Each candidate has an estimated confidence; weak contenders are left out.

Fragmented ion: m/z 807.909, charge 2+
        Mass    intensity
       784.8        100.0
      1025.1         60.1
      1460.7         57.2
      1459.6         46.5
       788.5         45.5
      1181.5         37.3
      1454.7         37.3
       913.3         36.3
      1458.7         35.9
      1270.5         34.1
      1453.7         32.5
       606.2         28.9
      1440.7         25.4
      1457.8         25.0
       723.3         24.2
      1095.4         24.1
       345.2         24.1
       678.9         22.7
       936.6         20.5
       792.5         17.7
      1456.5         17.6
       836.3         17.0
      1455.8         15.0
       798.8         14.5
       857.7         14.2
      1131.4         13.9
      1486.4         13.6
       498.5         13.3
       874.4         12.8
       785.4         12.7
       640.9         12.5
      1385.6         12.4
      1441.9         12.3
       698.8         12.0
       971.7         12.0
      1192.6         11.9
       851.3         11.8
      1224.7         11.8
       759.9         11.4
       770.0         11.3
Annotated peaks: 345.2 (y3+ +GIR), 936.6 (y8+), 1181.5 (y10+ +NM), 913.3 (b5+), 1270.5 (b8+ +T(+27.99)VE), 1440.7 (b10+ +GI), 798.8 (parent-H2O++)
Leading candidate: (+304.21)-ENMAYT(+27.99)VEGIR
Probability correct: 80%

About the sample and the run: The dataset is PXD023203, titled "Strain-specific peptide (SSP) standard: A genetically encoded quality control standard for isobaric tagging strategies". The sample was obtained from Mus musculus. Experimental condition: material: liver; mixed channels: liver from 8 mouse strains (129S1/SvImJ, A/J, C57BL/6J, CAST/EiJ, NOD/ShiLtJ, NZO/HlLtJ, PWK/PhJ, WSB/EiJ). Protease for the digest: trypsin. Instrument: Orbitrap Eclipse; fragmentation: CID. Fragment masses are of low resolution, good to about 0.5 m/z.